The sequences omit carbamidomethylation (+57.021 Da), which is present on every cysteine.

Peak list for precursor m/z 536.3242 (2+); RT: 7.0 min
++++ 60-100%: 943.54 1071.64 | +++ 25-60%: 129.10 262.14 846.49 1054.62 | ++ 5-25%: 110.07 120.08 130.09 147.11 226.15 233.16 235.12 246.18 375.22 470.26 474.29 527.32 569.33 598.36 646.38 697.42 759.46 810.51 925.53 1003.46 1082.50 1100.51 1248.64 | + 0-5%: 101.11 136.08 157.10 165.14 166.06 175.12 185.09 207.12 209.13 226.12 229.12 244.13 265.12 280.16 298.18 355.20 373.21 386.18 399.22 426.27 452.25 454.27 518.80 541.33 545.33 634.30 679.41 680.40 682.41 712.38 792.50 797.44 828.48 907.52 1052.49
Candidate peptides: {"KPSLTAVIDK": "secure, 99%"}
Molecular formula: C48H86N12O15 | Theoretical neutral mass: 1070.6336 Da | Mass error: +0.3 ppm
Peak labels: {"a1": 101.11, "y1-H2O": 129.10, "y1-NH3": 130.09, "y1": 147.11, "int(PS-CO)": 157.10, "int(PS)": 185.09, "b2-NH3": 209.13, "b2": 226.15, "int(ID)": 229.12, "y2-H2O": 244.13, "y2": 262.14, "int(PSL-H2O)": 280.16, "int(PSL)": 298.18, "int(SLTA)": 373.21, "y3": 375.22, "int(PSLT)": 399.22, "b4": 426.27, "b9-H2O++": 454.27, "int(PSLTA)": 470.26, "y4": 474.29, "b5": 527.32, "y5": 545.33, "int(PSLTAV)": 569.33, "b6": 598.36, "y6": 646.38, "b7-H2O": 679.41, "b7-NH3": 680.40, "b7": 697.42, "y7": 759.46, "b8-H2O": 792.50, "b8": 810.51, "y8-H2O": 828.48, "y8": 846.49, "b9-H2O": 907.52, "b9": 925.53, "y9": 943.54, "p": 1071.64}

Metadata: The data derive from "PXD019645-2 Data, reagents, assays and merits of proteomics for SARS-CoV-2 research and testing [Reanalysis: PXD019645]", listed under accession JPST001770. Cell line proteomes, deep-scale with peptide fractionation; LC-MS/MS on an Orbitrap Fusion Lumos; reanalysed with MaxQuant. The protein sample was treated with trypsin for digestion. The instrument was Orbitrap Fusion Lumos.